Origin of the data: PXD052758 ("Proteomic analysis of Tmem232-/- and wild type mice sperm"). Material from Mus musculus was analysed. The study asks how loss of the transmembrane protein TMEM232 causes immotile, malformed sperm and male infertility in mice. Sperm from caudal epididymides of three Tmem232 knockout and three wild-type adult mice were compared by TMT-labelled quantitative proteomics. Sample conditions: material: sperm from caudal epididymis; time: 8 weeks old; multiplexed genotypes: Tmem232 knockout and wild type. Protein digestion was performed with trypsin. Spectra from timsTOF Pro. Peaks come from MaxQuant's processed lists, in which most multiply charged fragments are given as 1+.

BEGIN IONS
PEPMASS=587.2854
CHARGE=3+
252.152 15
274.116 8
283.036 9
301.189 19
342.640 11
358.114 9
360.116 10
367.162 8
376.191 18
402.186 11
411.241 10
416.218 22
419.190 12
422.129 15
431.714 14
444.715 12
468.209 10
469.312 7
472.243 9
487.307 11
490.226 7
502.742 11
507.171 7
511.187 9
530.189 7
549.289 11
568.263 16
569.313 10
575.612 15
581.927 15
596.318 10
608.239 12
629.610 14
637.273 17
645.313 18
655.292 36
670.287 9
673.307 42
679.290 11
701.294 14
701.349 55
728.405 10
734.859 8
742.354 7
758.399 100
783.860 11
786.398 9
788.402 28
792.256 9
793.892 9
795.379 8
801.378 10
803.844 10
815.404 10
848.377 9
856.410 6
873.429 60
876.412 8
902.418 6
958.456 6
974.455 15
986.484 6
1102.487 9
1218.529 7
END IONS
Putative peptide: EDLLSEVSGPSC(+57.02)PLTR [medium]
Observed mass: 1758.834 Da
Annotated peaks: 645.313 -> y(12)^2, 758.399 -> y(14)^2, 786.398 -> b(7), 873.429 -> b(8), 974.455 -> y(9)